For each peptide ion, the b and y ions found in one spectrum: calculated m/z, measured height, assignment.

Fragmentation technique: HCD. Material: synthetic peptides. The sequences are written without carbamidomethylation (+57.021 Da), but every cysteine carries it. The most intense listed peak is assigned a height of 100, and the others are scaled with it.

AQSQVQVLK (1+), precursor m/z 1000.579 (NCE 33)
	147.113[11] <y1>
	200.103[70] <b2>
	260.197[21] <y2>
	287.135[21] <b3>
	359.265[19] <y3>
	415.194[59] <b4>
	487.324[73] <y4>
	514.262[100] <b5>
	586.392[46] <y5>
	642.321[55] <b6>
	714.451[11] <y6>
	741.389[46] <b7>
	801.483[39] <y7>
	854.473[11] <b8>
	929.541[3] <y8>

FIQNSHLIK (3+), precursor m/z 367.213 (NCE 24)
	147.113[91] <y1>
	255.674[9] <y4^2>
	260.197[48] <y2>
	261.160[35] <b2>
	299.190[13] <y5^2>
	356.211[22] <y6^2>
	364.180[4] <b6^2>
	373.281[30] <y3>
	389.218[4] <b3>
	420.240[100] <y7^2>
	476.782[91] <y8^2>
	510.340[22] <y4>
	597.372[39] <y5>
	711.415[87] <y6>
	839.473[26] <y7>

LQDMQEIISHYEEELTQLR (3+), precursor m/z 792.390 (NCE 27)
	175.119[2] <y1>
	242.150[33] <b2>
	288.203[2] <y2>
	357.177[14] <b3>
	488.217[2] <b4>
	517.309[5] <y4>
	598.292[1] <b10^2>
	630.393[3] <y5>
	659.325[4] <y10^2>
	702.841[11] <y11^2>
	744.345[1] <b12^2>
	745.319[2] <b6>
	759.383[12] <y12^2>
	815.925[10] <y13^2>
	858.403[2] <b7>
	873.388[1] <b14^2>
	880.447[15] <y14^2>
	888.479[5] <y7>
	944.476[16] <y15^2>
	1009.996[16] <y16^2>
	1017.521[5] <y8>
	1058.519[4] <b9>
	1067.510[100] <y17^2>
	1131.539[7] <y18^2>
	1180.584[7] <y9>
	1317.643[3] <y10>
	1404.675[4] <y11>
	1517.759[2] <y12>